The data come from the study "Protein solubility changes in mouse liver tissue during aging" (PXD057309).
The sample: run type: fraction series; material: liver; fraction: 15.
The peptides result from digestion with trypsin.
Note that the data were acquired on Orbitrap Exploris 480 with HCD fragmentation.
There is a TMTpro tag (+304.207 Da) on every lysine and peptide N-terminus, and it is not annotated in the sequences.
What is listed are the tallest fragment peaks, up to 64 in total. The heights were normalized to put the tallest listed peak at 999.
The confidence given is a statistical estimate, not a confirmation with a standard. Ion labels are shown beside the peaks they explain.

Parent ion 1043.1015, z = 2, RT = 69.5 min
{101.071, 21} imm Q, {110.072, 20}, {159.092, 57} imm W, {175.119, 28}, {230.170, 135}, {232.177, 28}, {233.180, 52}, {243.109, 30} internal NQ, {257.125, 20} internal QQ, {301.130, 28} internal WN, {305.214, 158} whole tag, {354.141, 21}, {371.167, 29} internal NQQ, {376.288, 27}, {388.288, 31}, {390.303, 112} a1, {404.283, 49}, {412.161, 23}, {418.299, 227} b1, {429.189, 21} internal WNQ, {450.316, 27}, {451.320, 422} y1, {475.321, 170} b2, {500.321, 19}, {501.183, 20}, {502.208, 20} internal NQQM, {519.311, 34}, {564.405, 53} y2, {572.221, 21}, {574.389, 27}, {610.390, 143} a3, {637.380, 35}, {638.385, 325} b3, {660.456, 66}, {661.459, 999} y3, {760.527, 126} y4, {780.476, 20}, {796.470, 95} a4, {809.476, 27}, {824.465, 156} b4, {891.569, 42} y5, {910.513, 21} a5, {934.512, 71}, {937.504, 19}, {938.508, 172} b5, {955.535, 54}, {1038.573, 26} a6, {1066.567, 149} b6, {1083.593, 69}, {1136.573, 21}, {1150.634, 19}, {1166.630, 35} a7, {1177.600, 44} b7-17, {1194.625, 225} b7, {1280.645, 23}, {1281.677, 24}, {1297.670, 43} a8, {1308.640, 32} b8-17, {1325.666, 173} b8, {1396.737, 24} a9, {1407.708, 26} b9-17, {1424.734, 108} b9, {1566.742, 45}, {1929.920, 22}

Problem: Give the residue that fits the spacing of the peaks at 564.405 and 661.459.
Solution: With a residue mass of 97.053, proline (P) matches the gap of 97.054.

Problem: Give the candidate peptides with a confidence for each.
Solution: LGYWNQQMVPIK 99%

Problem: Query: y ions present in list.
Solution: y1, y2, y3, y4 and y5.

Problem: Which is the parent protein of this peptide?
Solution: Transcription elongation factor SPT5 (Supt5h, O55201), residues 245 to 256 (other genes whose proteins hold it: 1).

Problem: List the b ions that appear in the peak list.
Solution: b1, b2, b3, b4, b5, b6, b7, b8 and b9.

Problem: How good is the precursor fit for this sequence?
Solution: Against the calculated m/z of 1043.0942, the error is +7.0 ppm.